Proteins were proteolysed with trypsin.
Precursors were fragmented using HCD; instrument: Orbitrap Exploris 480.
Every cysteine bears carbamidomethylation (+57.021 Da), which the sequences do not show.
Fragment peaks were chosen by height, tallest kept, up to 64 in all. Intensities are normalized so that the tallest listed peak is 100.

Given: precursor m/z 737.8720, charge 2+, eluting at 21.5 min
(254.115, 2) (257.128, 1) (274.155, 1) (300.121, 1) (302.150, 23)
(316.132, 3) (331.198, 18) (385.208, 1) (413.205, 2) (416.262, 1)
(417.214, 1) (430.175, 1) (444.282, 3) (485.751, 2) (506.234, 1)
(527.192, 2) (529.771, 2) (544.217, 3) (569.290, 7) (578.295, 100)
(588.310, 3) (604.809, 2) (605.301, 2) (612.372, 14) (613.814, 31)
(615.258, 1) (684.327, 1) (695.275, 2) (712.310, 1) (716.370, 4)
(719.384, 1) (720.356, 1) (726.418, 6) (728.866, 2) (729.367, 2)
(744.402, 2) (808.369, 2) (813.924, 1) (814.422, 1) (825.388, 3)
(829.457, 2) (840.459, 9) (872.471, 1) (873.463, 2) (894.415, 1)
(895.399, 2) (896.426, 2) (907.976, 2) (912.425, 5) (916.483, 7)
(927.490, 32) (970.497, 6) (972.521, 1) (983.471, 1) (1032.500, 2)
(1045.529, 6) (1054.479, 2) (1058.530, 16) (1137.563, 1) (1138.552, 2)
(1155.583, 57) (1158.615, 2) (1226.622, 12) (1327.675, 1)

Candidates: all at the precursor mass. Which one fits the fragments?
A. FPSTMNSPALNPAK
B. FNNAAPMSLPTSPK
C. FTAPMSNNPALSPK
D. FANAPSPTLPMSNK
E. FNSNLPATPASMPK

Candidate C: FTAPMSNNPALSPK.

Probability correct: 99%
Peak annotations:
302.150: b3-H2O
316.132: internal PMS
331.198: y3
417.214: b4
430.175: internal PMSN
444.282: y4
529.771: y10^2
544.217: internal PMSNN
569.290: y11-H2O^2
578.295: y11^2
604.809: y12-H2O^2
605.301: y12-NH3^2
612.372: y6
613.814: y12^2
726.418: y7
728.866: p-H2O^2
729.367: p-H2O^2 13C
840.459: y8
927.490: y9
1058.530: y10
1137.563: y11-H2O
1138.552: y11-NH3
1155.583: y11
1226.622: y12
1327.675: y13